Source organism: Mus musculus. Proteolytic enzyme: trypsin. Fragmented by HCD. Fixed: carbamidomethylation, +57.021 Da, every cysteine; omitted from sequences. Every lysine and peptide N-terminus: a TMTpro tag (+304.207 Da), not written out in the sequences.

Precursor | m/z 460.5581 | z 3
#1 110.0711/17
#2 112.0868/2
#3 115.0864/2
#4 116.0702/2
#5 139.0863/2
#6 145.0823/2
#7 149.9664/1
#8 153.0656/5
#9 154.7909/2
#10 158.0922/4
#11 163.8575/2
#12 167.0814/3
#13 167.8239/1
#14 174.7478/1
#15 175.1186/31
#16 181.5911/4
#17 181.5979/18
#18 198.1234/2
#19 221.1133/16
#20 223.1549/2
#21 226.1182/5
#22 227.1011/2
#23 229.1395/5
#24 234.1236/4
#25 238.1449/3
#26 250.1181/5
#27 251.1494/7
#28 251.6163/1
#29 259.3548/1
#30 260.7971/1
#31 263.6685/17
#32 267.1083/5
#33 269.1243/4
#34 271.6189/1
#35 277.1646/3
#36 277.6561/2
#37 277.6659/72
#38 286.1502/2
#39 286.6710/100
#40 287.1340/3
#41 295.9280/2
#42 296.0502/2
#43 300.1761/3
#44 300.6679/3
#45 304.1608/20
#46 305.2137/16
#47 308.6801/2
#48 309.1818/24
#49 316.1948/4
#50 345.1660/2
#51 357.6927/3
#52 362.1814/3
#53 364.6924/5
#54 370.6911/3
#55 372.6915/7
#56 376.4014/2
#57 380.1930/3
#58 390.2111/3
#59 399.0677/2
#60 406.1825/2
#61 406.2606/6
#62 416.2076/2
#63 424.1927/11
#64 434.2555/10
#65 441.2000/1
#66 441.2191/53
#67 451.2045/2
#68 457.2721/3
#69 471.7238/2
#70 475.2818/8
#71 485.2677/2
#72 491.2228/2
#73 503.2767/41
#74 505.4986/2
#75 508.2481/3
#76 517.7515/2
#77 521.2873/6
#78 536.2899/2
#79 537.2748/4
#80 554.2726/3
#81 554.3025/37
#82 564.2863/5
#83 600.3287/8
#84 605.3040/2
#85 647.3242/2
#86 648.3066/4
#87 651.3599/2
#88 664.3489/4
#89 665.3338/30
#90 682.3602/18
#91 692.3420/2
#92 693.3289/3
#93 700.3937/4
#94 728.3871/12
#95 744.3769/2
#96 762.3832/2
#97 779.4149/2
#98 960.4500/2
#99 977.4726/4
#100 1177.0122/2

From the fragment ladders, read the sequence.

The precursor at m/z 460.5581 with charge 3+ has a neutral mass of 1378.652 Da.

Reading the y ions from the C-terminus, with water plus a proton (19.018) as the start:
y1 175.1186: +156.1008 = R
y2 304.1608: +129.0422 = E
y3 441.2191: +137.0583 = H
y4 554.3025: +113.0834 = L/I
y5 682.3602: +128.0577 = Q
y6 779.4149: +97.0547 = P
Subtracting the last y ion from MH+: 600.24 = an unassigned stretch

Putting the steps together: <gap 600.24>PQLHER. This is not a full sequence. I and L are not distinguished.

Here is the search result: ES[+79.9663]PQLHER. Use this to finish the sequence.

600.24: [+304.2071]-ES[+79.9663], 600.248 by calculation
Calculated mass 1378.657 Da; observed 1378.652 Da.

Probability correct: 0.99
Peak labels: 110.0711 (imm. H), 112.0868 (imm. R-NH3), 158.0922 (y1-NH3), 175.1186 (y1), 198.1234 (internal PQ-CO), 221.1133 (y3++), 223.1549 (internal LH-CO), 226.1182 (internal PQ), 251.1494 (internal LH), 267.1083 (internal HE), 277.6561 (y4++), 286.1502 (y2-H2O), 287.1340 (y2-NH3), 304.1608 (y2), 305.2137 (whole tag), 362.1814 (internal LHE-H2O), 380.1930 (internal LHE), 390.2111 (y6++), 406.2606 (a1), 424.1927 (y3-NH3), 434.2555 (b1), 441.2191 (y3), 503.2767 (b2-H3PO4), 508.2481 (internal QLHE), 536.2899 (y4-H2O), 537.2748 (y4-NH3), 554.3025 (y4), 600.3287 (b3-H3PO4), 605.3040 (internal PQLHE), 664.3489 (y5-H2O), 665.3338 (y5-NH3), 682.3602 (y5), 728.3871 (b4-H3PO4), 762.3832 (y6-NH3), 779.4149 (y6)